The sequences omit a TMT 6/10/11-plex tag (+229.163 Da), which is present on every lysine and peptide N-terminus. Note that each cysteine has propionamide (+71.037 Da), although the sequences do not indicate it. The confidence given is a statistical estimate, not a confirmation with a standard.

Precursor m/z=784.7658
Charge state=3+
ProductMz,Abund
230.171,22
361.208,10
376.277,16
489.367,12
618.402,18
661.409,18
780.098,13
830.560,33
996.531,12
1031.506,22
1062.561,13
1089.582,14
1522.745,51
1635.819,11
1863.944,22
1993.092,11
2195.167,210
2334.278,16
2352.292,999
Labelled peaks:
ion	m/z
y1+ +K	376.277
y2+ +I	489.367
y3+ +E	618.402
y5+ +LV	830.560
y10++	661.409
y16++	996.531
b1+ +M	361.208
b7+	1031.506
b12+	1522.745
b13+ +L	1635.819
b15+ +VE	1863.944
precursor+	2352.292
intact tag	230.171
Suggested sequence: MQVNAEEVVVGDLVEIK + a sodium ion in place of a proton (+21.982 Da) (site open)
Confidence: 40%
Alternative assignments: none

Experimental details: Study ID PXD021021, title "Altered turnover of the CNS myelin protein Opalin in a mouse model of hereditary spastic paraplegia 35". The sample was obtained from Mus musculus. Enzyme used for proteolysis: trypsin. Which instrument? LTQ Orbitrap Velos. Where isotope peaks gave a fragment's charge, it was converted to its singly charged m/z.